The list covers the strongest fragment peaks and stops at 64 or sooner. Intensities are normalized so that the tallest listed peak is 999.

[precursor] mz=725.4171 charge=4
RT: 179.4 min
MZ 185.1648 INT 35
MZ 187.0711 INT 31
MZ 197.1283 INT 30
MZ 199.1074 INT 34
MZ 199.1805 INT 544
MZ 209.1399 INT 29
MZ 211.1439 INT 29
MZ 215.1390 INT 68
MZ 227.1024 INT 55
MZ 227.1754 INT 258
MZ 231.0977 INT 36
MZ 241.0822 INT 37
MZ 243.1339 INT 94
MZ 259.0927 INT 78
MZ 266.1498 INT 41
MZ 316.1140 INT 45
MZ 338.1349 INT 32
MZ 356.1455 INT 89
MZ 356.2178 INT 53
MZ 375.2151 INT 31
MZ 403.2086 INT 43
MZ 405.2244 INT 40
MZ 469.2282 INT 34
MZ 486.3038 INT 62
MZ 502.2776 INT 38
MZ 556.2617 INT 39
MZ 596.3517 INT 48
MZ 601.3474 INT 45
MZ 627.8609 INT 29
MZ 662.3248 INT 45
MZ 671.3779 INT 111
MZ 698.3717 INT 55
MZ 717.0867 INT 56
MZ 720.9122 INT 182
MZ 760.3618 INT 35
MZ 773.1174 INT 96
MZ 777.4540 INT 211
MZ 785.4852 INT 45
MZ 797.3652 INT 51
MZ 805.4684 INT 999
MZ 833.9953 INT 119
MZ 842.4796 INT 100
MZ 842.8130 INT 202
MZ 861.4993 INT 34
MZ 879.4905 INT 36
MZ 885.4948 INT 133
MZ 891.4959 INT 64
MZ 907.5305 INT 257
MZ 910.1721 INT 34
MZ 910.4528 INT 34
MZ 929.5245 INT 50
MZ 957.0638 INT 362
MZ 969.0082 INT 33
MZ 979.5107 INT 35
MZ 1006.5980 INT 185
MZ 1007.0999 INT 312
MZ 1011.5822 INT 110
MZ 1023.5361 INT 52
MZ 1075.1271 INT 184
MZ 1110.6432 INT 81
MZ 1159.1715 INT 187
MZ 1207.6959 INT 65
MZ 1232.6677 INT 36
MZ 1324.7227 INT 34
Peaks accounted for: y4+ at 486.30 | y7+ +SVL at 785.49 | y9+ +PE at 1011.58 | y11++ +SR at 627.86 | y12++ +S at 671.38 | y13++ +V at 720.91 | y14++ +L at 777.45 | y15++ +I at 834.00 | y16++ +F at 907.53 | y17++ +V at 957.06 | y18++ +V at 1006.60 | y19++ +H at 1075.13 | y19+++ at 717.09 | y20++ +A at 1110.64 | y21++ +P at 1159.17 | y21+++ at 773.12 | y22++ +P at 1207.70 | y22+++ at 805.47 | y24+++ +EE at 891.50 | b2+ +LL at 227.18 | b3+ +E at 356.22 | b11+ at 1232.67 | y12-NH3+ at 1324.72 | a2+ at 199.18 | internal TI-H2O at 197.13 | internal PT at 199.11 | internal LP at 211.14 | internal TI at 215.14 | internal EP at 227.10 | internal EE-CO at 231.10 | internal EE-H2O at 241.08 | internal LE at 243.13 | internal EE at 259.09 | internal PPA at 266.15 | internal EEP-H2O at 338.13 | internal EEP at 356.15 | internal PPAH at 403.21 | internal PAHV at 405.22 | internal LEEP at 469.23 | internal PPAHV at 502.28 | internal PPAHVV at 601.35 | y18++ 13C at 1007.10
Best candidate: LLEEPPAHVVFILVSSRPESVLPTIR
Posterior probability: 99%
PTMs: none; Elemental formula: C134H220N34O37; Precursor mass error: +0.5 ppm; Matched intensity: 82%; Organism: Chlorobaculum tepidum; Stretches of unproven order: S16-R17, P18-E19, S20-L22, P23-R26

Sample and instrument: The sample material stems from Chlorobaculum tepidum TLS. Sample conditions: material: whole cell lysate; time: 20 hours post incubation. Protease for the digest: trypsin. The fragmentation method was HCD.